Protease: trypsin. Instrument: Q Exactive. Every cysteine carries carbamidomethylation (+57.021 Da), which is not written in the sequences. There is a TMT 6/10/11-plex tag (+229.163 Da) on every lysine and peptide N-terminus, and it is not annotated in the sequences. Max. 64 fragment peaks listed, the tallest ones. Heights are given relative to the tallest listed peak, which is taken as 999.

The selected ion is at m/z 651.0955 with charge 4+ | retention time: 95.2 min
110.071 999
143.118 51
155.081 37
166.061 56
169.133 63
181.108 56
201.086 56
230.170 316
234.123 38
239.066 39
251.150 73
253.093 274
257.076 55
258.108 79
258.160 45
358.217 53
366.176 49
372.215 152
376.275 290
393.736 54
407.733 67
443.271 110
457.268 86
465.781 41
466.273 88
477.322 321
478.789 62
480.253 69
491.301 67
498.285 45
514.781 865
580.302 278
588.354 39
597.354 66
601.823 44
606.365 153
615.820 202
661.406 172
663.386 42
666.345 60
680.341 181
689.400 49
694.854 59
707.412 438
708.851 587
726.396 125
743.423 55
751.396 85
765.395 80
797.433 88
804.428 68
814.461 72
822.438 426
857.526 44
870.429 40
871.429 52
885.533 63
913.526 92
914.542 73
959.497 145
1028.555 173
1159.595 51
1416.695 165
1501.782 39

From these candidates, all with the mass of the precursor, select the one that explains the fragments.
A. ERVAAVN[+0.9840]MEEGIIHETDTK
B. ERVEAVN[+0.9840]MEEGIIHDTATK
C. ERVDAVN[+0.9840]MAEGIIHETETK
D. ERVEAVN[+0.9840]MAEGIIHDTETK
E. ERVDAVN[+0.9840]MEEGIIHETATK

The answer is D. b and y ions that find a matching peak: 11 for A, 13 for B, 5 for C, 23 for D and 3 for E.

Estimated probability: 98%
Explained peaks:
110.071	Imm-H
201.086	int(EA)
230.170	cleaved tag
251.150	int(IH)
253.093	int(HD)
258.108	int(AEG)
258.160	b2^2
366.176	int(IHD)
372.215	b4^2
376.275	y1
407.733	b5^2
457.268	b6^2
477.322	y2
480.253	y6^2
498.285	b2-NH3
514.781	b7^2
580.302	b8^2
588.354	y3-H2O
597.354	b3-NH3
606.365	y3
615.820	b9^2
680.341	b10^2
689.400	y4-H2O
707.412	y4
708.851	b11^2
726.396	b4-NH3
743.423	b4
765.395	b12^2
797.433	b5-NH3
804.428	y5-H2O
814.461	b5
822.438	y5
885.533	a6
913.526	b6
959.497	y6
1028.555	b7
1159.595	b8
1416.695	b11